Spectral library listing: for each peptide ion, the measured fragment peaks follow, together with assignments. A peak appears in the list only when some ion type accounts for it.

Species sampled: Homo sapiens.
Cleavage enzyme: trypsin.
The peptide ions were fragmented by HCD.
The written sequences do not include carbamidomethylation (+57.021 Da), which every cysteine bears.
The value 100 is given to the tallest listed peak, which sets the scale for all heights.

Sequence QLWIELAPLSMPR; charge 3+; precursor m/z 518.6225
159.09=13 W immonium, 183.15=26 internal-PL-CO
211.14=10 internal-PL, 214.15=7 a2
215.14=3 internal-IE-CO, 224.14=3 b2-H2O
242.15=7 b2, 243.13=7 internal-IE
255.15=15 y2-NH3, 272.17=17 y2
280.17=2 internal-PLS-H2O, 298.18=6 internal-PLS
300.17=8 internal-LW, 341.69=4 y6-H2O^2+
350.69=41 y6^2+, 356.22=4 internal-IEL
403.21=7 y3, 410.22=4 b3-H2O
411.20=10 b3-NH3, 413.25=2 internal-LWI
428.23=12 b3, 429.22=9 internal-WIE
490.24=77 y4, 523.30=3 b4-H2O
524.29=7 b4-NH3, 541.31=7 b4
542.30=6 internal-LWIE, 585.32=3 y5-H2O
603.33=40 y5, 642.36=2 a5
652.35=12 b5-H2O, 670.36=20 b5
682.37=4 y6-H2O, 683.36=3 y6-NH3
700.38=100 y6, 765.43=6 b6-H2O
771.42=7 y7, 783.44=9 b6
836.47=3 b7-H2O, 884.50=3 y8
Confidence: 99%

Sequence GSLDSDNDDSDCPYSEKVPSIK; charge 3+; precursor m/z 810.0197
127.05=8 b2-H2O, 129.10=27 y1-H2O
130.09=22 y1-NH3, 133.04=11 C(cam) immonium
136.08=9 Y immonium, 145.06=19 b2
147.11=22 y1, 240.13=27 b3-H2O
260.20=13 y2, 298.18=9 internal-PSI
318.09=9 internal-DSD, 373.17=10 b4
426.27=10 y4-H2O, 444.28=100 y4
525.34=8 y5-H2O, 543.35=10 y5
574.32=15 y10^2+, 605.29=11 internal-PYSEK
671.45=8 y6, 704.36=22 internal-PYSEKV
887.52=23 y8, 1028.45=9 y18^2+
1050.58=9 y9, 1085.96=10 y19^2+
1147.63=46 y10, 1307.67=13 y11
Confidence: 99%

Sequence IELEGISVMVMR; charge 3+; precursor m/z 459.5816
158.09=3 y1-NH3, 159.11=20 internal-SV-CO
175.12=20 y1, 187.07=5 internal-EG
187.11=7 internal-SV, 203.12=13 internal-VM-CO
215.14=17 a2, 225.12=4 b2-H2O
231.12=10 internal-VM, 243.13=29 b2
258.14=3 internal-GIS, 268.64=2 y4^2+
282.14=3 internal-LEG-H2O, 289.13=14 y2-NH3
300.16=18 internal-LEG, 306.16=19 y2
354.17=2 internal-ELE-H2O, 356.22=6 b3
372.18=3 internal-ELE, 388.20=4 y3-NH3
405.23=51 y3, 413.24=5 internal-LEGI
429.20=9 internal-ELEG, 485.26=3 b4
514.29=8 a5, 519.24=4 y4-NH3
524.28=2 b5-H2O, 536.27=100 y4
542.28=12 b5, 627.37=3 a6
635.34=23 y5, 655.36=2 b6
704.36=3 y6-H2O, 722.37=29 y6
892.48=5 y8
Confidence: 99%